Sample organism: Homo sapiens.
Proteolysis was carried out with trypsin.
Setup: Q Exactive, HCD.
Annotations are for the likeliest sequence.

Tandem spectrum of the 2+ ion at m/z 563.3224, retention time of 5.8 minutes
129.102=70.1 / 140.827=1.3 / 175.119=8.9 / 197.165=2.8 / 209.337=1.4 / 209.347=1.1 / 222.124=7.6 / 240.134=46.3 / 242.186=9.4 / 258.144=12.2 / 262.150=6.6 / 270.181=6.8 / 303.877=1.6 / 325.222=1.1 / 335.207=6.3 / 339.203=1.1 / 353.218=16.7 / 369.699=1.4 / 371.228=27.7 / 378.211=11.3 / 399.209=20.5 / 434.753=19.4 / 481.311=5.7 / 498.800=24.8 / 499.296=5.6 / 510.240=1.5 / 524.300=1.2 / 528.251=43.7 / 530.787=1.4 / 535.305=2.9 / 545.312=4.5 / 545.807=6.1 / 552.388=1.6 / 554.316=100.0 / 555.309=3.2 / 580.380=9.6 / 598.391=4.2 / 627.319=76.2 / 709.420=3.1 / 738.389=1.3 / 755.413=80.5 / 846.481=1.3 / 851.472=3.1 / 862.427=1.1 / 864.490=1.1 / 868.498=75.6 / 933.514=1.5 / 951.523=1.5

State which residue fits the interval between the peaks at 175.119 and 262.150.
The gap amounts to 87.031; the matching residue is serine (S) at residue mass 87.032.

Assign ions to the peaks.
y1 175.119, b2-H2O 240.134, internal KL 242.186, b2 258.144, y2 262.150, b3-H2O 353.218, y6-NH3^2+ 369.699, b3 371.228, y6^2+ 378.211, y3 399.209, y7^2+ 434.753, b4-H2O 481.311, y8^2+ 498.800, y4-H2O 510.240, y4 528.251, prec-H2O^2+ 554.316, b5-H2O 580.380, b5 598.391, y5 627.319, b6-H2O 709.420, y6-NH3 738.389, y6 755.413, b7-H2O 846.481, y7-NH3 851.472, b7 864.490, y7 868.498, b8-H2O 933.514, b8 951.523

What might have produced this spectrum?
EKLKVEHSR (firm)

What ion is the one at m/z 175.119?
m/z 175.119 is labelled y1, which refers to the last residue (R), charge 1+.